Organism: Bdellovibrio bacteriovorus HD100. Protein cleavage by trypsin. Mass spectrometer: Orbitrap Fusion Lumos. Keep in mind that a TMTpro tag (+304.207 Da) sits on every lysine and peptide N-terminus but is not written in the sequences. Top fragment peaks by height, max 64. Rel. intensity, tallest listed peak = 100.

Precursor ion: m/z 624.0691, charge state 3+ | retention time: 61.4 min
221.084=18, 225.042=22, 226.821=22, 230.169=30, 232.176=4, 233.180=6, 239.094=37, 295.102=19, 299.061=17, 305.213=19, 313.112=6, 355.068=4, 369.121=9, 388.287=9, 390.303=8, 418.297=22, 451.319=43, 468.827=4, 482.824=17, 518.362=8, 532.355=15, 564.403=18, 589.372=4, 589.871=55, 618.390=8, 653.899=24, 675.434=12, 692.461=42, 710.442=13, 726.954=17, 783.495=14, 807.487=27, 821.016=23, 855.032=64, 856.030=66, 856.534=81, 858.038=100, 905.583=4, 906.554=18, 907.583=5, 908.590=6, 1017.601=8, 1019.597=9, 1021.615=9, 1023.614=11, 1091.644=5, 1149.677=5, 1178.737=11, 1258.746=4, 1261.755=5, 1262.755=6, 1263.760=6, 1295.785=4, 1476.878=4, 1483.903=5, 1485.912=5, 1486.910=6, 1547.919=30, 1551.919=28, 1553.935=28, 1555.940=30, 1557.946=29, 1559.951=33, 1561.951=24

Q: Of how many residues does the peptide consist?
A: Residues: 8.

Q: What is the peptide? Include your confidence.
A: LNKVDQLK 0.99

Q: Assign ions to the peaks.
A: 589.871 b5 2+, 451.319 y1, 692.461 y3, 807.487 y4, 653.899 b6 2+, 418.297 b1, 305.213 intact tag, 564.403 y2, 906.554 y5, 482.824 b3 2+, 726.954 y7 2+, 532.355 b4 2+, 710.442 b7 2+, 675.434 y3-NH3, 1178.737 b5, 390.303 a1, 618.390 parent-NH3 3+

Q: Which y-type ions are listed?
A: y1, y2, y3, y4, y5 and y7.

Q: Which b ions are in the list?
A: b1, b3, b4, b5, b6 and b7.